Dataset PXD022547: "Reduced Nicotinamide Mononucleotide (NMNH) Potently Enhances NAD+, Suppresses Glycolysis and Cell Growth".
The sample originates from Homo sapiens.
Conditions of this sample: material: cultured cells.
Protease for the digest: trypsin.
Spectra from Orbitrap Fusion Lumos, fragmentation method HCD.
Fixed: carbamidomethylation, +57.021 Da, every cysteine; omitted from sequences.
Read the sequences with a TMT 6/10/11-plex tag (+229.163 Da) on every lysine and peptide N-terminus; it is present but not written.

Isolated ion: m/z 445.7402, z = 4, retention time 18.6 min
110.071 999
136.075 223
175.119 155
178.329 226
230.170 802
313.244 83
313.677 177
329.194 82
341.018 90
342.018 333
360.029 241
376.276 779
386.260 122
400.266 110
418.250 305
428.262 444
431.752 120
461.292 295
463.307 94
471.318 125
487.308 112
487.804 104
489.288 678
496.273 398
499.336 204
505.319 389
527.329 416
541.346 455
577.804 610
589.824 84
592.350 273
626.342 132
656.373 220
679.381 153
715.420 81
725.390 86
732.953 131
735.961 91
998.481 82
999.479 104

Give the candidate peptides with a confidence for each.
1) TSAHYEENKSR 0.99

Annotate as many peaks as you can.
y1 at 175.119, y5 2+ at 431.752, y6 2+ at 496.273, y7 2+ at 577.804, b2 at 418.250, b3 at 489.288, b4 at 626.342, b4 2+ at 313.677, a3 at 461.292, imm. H at 110.071, imm. Y at 136.075, intact tag at 230.170

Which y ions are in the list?
y1, y5, y6 and y7.